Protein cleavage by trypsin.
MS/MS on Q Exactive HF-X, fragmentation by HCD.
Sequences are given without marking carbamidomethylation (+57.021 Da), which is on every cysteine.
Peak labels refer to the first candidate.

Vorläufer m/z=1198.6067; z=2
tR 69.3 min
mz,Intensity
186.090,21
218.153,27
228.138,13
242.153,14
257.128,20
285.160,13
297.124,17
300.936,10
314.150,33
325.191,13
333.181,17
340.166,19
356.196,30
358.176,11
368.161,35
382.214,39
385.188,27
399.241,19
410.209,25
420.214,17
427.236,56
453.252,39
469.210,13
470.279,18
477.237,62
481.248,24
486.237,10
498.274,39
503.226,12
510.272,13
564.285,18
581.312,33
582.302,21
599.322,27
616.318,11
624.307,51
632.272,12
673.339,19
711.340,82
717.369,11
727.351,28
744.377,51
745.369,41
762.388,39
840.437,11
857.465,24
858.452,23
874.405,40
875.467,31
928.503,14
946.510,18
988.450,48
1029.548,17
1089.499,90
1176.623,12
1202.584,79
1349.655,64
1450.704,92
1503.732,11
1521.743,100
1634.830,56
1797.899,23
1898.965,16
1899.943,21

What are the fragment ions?
218.153  y2 +AK
333.181  y3 +D
420.214  y4 +S
477.237  y5 +G
624.307  y6 +F
711.340  y7 +S
874.405  y8 +Y
988.450  y9 +N
1089.499  y10 +T
1202.584  y11 +L
1349.655  y12 +F
1450.704  y13 +T
1521.743  y14 +A
1634.830  y15 +L
1797.899  y16 +Y
242.153  b3 +AGI
356.196  b4 +N
427.236  b5 +A
498.274  b6 +A
599.322  b7 +T
762.388  b8 +Y
875.467  b9 +L
946.510  b10 +A
1503.732  y14-H2O
410.209  b5-NH3
481.248  b6-NH3
581.312  b7-H2O
582.302  b7-NH3
744.377  b8-H2O
857.465  b9-H2O
858.452  b9-NH3
928.503  b10-H2O
1029.548  b11-H2O
1176.623  b12-H2O
399.241  a5
470.279  a6
186.090  internal NA
228.138  internal IN
257.128  internal NAA
285.160  internal GIN
358.176  internal NAAT

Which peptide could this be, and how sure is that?
AGINAATYLATFLTNYSFGSDAK 99%

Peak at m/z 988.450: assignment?
m/z 988.450 represents y9, namely the last 9 residues (NYSFGSDAK), charge 1+.